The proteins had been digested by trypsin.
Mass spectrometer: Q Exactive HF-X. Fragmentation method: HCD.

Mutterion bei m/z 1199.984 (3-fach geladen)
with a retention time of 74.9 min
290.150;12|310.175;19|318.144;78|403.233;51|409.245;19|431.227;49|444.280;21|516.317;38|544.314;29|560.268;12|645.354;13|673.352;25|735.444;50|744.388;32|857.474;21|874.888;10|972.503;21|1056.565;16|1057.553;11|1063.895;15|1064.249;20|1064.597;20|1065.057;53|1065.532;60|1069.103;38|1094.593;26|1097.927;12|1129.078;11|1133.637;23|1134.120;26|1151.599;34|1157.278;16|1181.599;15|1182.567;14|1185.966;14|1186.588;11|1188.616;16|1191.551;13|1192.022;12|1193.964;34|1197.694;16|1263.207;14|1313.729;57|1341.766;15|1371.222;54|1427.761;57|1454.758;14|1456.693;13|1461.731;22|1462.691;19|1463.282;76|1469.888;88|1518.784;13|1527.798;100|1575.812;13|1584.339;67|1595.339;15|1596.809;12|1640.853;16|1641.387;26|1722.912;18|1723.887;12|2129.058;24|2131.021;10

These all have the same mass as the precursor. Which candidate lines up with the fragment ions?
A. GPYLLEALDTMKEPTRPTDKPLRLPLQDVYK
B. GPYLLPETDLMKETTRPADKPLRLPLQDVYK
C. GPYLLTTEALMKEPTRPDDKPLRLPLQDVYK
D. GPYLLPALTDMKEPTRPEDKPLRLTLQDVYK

Choice A (GPYLLEALDTMKEPTRPTDKPLRLPLQDVYK).

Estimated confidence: firm
Assignments: 290.150 (a3) | 310.175 (y2) | 318.144 (b3) | 403.233 (a4) | 409.245 (y3) | 431.227 (b4) | 516.317 (a5) | 544.314 (b5) | 645.354 (a6) | 673.352 (b6) | 735.444 (y12 2+) | 744.388 (b7) | 857.474 (b8) | 972.503 (b9) | 1069.103 (y18 2+) | 1129.078 (b20 2+) | 1133.637 (y19 2+) | 1186.588 (b11-H2O) | 1193.964 (p-H2O 3+) | 1197.694 (y20 2+) | 1263.207 (y21 2+) | 1313.729 (y22 2+) | 1341.766 (y11) | 1371.222 (y23 2+) | 1427.761 (y24 2+) | 1454.758 (y25-NH3 2+) | 1461.731 (b13) | 1463.282 (y25 2+) | 1469.888 (y12) | 1518.784 (y26-H2O 2+) | 1527.798 (y26 2+) | 1584.339 (y27 2+) | 1595.339 (b28 2+) | 2129.058 (b19)